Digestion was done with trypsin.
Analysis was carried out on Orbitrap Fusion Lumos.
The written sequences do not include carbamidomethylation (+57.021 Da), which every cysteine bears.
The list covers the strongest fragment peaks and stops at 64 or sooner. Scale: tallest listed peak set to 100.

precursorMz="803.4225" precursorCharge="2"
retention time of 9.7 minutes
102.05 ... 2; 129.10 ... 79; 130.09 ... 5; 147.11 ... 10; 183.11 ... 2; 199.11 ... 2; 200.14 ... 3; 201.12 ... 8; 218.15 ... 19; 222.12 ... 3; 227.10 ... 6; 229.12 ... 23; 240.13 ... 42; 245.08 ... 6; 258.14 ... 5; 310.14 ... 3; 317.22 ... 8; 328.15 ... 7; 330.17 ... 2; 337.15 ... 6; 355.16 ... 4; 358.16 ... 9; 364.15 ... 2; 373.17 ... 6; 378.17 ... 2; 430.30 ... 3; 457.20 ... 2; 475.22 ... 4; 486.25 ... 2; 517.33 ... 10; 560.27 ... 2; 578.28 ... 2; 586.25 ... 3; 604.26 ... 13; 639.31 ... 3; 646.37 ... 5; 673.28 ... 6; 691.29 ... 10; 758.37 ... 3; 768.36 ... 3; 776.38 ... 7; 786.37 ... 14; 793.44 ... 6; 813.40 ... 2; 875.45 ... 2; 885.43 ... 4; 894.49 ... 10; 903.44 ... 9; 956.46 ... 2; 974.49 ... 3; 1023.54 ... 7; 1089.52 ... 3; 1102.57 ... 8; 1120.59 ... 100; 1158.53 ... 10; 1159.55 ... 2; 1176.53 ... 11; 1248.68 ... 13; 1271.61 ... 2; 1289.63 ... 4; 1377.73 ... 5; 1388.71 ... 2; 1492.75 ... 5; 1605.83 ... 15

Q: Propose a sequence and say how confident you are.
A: IDEKPETFESLVAK (99%)

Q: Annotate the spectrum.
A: 147.11 = y1 +K; 218.15 = y2 +A; 317.22 = y3 +V; 430.30 = y4 +L; 517.33 = y5 +S; 646.37 = y6 +E; 793.44 = y7 +F; 894.49 = y8 +T; 1023.54 = y9 +E; 1120.59 = y10 +P; 1248.68 = y11 +K; 1377.73 = y12 +E; 1492.75 = y13 +D; 229.12 = b2 +ID; 358.16 = b3 +E; 486.25 = b4 +K; 813.40 = b7 +PET; 1089.52 = b9 +FE; 1176.53 = b10 +S; 1289.63 = b11 +L; 1388.71 = b12 +V; 129.10 = y1-18; 130.09 = y1-17; 200.14 = y2-18; 1102.57 = y10-18; 1158.53 = b10-18; 1271.61 = b11-18; 201.12 = a2; 330.17 = a3; 1605.83 = precursor; 199.11 = int(PE-28); 227.10 = int(PE); 240.13 = int(EK-18); 245.08 = int(DE); 258.14 = int(EK); 310.14 = int(PET-18); 328.15 = int(PET); 355.16 = int(DEK-18); 364.15 = int(FES); 373.17 = int(DEK); 378.17 = int(ETF); 475.22 = int(PETF); 604.26 = int(PETFE); 691.29 = int(PETFES); 102.05 = Imm-E

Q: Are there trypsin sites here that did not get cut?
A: No missed sites.

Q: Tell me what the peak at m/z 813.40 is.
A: m/z 813.40 is b7: the first 7 residues (IDEKPET), charge 1+.

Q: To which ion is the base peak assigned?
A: m/z 1120.59, ion y10, the last 10 residues (PETFESLVAK), charge 1+.

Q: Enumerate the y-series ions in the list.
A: y1, y2, y3, y4, y5, y6, y7, y8, y9, y10, y11, y12 and y13.